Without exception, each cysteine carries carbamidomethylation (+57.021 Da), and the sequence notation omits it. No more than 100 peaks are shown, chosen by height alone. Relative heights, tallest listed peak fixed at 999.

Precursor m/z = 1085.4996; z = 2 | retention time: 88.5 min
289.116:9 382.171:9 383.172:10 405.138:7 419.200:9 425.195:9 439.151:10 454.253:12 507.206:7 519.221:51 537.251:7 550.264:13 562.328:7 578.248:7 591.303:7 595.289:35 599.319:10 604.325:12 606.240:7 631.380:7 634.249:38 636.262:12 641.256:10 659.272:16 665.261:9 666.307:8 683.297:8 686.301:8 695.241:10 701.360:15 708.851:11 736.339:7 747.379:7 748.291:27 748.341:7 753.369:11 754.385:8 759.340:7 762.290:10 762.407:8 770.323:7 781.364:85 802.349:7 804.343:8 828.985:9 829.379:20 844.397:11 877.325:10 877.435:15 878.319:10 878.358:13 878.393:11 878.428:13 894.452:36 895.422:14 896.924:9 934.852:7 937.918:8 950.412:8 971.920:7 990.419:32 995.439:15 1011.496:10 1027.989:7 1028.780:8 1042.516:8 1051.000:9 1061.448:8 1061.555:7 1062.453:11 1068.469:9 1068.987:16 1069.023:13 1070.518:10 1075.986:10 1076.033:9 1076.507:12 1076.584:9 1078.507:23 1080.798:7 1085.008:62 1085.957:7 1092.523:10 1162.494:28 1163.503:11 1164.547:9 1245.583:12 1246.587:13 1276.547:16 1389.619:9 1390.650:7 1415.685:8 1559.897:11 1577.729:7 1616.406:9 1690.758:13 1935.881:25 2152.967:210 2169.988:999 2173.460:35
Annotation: y4 (519.221), y5 (634.249), y6 (748.291), y7 (877.325), y8 (990.419), y9 (1061.448), y10 (1162.494), y11 (1276.547), y12 (1389.619), y16 (1935.881), b3 (382.171), b5 (595.289), b6 (781.364), b7 (894.452), y3-NH3 (405.138), y17-NH3++ (995.439), b9-NH3 (1092.523), a6 (753.369), parent (2169.988), y10 13C (1163.503)
Match: YAFVNWLNTALENDPDCK
Posterior probability: 50%
Competing matches: YAFVNWINTALENDPDCK (prob. 50%)
Leucine and isoleucine cannot be told apart here.
Neutral mass: 2168.985 Da

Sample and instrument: The peptides come from proteins digested with trypsin. Source instrument: timsTOF Pro.